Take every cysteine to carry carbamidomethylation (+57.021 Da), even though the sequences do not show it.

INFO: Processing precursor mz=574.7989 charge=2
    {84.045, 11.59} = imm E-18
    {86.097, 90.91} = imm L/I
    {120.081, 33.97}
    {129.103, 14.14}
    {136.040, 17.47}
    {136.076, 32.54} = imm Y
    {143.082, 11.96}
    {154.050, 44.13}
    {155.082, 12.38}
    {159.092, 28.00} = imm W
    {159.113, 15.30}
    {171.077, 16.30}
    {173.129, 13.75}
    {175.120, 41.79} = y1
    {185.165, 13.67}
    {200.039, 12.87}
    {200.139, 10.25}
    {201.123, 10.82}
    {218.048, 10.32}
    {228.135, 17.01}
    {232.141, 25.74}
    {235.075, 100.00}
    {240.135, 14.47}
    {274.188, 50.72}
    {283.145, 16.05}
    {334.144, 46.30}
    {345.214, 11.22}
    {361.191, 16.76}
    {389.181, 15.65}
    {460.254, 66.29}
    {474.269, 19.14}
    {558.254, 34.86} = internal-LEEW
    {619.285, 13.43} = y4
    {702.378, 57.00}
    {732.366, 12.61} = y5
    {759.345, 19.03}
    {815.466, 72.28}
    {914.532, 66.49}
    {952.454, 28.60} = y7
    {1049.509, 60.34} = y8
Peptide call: VPGYLEEWR (90%)
Mods: none | Theoretical neutral mass: 1147.5662 Da | Mass error: +14.8 ppm | Share of listed intensity explained: 29% | Taxon: Sordaria macrospora | Order not fixed by the main ion series: G3-Y4, E6-W8

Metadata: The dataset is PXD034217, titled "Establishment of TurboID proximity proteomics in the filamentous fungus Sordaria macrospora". The material is from Sordaria macrospora. Experimental condition: material: mycelium; medium: Sordaria Westergaard's medium with 50 nM biotin and 40 mg/L arginine; time: 4 days growth; treatment: biotin boost 10 µM, 30 min; extract: biotin affinity purification (Strep-Tactin). The proteins were cleaved with trypsin. Mass spectrometer: Q Exactive HF. Note that fragments of known charge are reported as if singly charged.